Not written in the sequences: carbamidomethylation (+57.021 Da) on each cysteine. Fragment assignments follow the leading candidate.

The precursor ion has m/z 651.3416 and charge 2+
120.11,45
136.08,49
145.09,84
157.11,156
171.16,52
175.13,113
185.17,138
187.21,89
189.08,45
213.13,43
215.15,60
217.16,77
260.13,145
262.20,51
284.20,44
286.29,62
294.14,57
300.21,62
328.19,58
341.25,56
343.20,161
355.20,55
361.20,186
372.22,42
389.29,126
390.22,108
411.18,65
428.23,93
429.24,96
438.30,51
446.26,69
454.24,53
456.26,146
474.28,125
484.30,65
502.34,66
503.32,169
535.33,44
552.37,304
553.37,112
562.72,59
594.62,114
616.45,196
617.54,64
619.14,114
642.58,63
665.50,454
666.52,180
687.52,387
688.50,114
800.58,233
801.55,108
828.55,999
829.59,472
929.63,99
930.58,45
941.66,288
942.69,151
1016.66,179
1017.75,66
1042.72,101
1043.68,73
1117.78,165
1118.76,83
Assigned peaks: y1 +R = 175.13, y3 +TL = 389.29, y4 +Y = 552.37, y5 +L = 665.50, y6 +Y = 828.55, y7 +L = 941.66, y8 +T = 1042.72, b2 +SG = 145.09, b3 +D = 260.13, b4 +T = 361.20, b5 +L = 474.28, y1-H2O = 157.11, y3-NH3 = 372.22, y4-NH3 = 535.33, b4-H2O = 343.20, b5-H2O = 456.26, a5 = 446.26, prec-H2O^2+ = 642.58, Imm-Y = 136.08, y4 iso1 = 553.37, y5 iso1 = 666.52, y6 iso1 = 829.59, y7 iso1 = 942.69, y8 iso1 = 1043.68
Candidates: {"SGDTLYLYTLR": "secure, 99%"}
Modified residues: none; Theoretical neutral mass: 1300.6663 Da; Precursor error: +1.8 ppm; Bond coverage: 8 of 10; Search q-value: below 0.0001; Source protein: Ubiquitin-like domain-containing protein (TGME49_278780, S8ESJ2); Species: Toxoplasma gondii

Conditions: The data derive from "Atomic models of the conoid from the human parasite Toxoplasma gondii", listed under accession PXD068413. Source species: Toxoplasma gondii. Cleaved with trypsin. Instrument: Orbitrap Eclipse. Fragment m/z values are accurate only to about 0.5.